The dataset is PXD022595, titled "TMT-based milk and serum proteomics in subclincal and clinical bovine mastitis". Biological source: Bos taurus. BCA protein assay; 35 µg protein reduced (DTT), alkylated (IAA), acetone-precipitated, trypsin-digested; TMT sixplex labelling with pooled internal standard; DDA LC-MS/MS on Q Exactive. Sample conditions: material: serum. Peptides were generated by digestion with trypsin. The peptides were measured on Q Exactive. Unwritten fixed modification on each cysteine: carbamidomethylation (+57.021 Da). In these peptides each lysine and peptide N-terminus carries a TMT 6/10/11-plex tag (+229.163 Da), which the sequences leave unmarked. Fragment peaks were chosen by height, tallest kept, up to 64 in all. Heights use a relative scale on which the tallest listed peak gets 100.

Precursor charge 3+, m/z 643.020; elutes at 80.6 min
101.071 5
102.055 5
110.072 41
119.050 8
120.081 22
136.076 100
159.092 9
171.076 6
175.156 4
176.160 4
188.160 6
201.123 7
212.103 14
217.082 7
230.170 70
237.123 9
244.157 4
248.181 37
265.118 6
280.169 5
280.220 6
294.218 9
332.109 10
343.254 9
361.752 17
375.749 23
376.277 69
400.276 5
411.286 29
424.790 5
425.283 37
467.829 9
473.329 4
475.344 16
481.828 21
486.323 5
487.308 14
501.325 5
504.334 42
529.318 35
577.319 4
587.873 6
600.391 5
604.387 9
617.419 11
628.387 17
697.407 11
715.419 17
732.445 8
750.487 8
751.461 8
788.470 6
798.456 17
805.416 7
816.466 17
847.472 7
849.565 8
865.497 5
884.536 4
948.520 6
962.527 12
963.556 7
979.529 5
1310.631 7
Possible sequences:
#1 LGEVSTYTDDLQK (secure)
Modified residues: only the fixed ones
Matched intensity: 56%
Cleavages seen: 12 of 12
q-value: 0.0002
Order taken from the database: none
What each peak is: imm(Y) = 136.076, cleaved tag = 230.170, y(1) = 376.277, y(2) = 504.334, b(3) = 529.318, b(4) = 628.387, b(5) = 715.419, b(6) = 816.466, b(6)-H2O = 798.456, y(2)-NH3 = 487.308, y(3) = 617.419, b(5)-H2O = 697.407, int(TDD) = 332.109, b(1) = 343.254, int(TY-CO) = 237.123, y(4) = 732.445, y(5) = 847.472, int(TD) = 217.082, b(10) = 1310.631, a(6) = 788.470, int(TY) = 265.118, y(6) = 948.520, y(3)-NH3 = 600.391, a(3) = 501.325, imm(Q) = 101.071, imm(E) = 102.055, b(7) = 979.529, y(2)-H2O = 486.323, b(2) = 400.276, y(2)-NH3++ = 244.157